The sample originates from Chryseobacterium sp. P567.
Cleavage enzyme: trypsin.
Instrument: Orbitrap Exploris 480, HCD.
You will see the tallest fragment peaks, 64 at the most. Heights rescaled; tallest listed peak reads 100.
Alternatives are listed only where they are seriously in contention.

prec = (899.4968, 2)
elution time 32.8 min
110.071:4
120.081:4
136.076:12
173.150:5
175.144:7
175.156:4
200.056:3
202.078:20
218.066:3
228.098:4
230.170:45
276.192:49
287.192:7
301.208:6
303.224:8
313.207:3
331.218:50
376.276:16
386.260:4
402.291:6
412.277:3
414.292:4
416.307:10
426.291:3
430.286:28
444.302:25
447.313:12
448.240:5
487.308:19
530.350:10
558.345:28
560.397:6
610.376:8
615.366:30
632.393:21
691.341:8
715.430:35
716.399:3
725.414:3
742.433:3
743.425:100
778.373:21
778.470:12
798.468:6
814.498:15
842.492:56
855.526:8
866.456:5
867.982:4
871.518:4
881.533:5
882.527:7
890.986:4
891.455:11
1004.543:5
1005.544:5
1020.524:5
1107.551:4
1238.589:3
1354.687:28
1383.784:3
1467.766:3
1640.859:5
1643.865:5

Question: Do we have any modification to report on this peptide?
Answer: Modified: yes (a TMT 6/10/11-plex tag on the N-terminus and a TMT 6/10/11-plex tag on K12).

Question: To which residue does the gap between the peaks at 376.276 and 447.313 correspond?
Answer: Taking the difference yields 71.037, in agreement with alanine (A), residue mass 71.037.

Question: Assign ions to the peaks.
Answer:
y1 +K[TMT6plex] 376.276
y2 +A 447.313
y3 +I 560.397
y5 +SM 778.470
y10 1354.687
y11 +I 1467.766
b1 +[TMT6plex]-T 331.218
b2 +I 444.302
b5 +PSN 742.433
b7 +YD 1020.524
b8 +S 1107.551
b9 +M 1238.589
y2-NH3 430.286
b2-H2O 426.291
b4-H2O 610.376
a1 303.224
a2 416.307
parent-NH3++ 890.986
imm(Y) 136.076
intact tag 230.170

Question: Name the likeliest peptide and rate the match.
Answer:
  [TMT6plex]-TIPSNYDSMIAK[TMT6plex]	very strong, 99%

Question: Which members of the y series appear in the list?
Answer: y1, y2, y3, y5, y10 and y11.

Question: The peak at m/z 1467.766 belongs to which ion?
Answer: Peak m/z 1467.766 -> y11: the last 11 residues (IPSNYDSMIAK), charge 1+.

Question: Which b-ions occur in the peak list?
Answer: b1, b2, b5, b7, b8 and b9.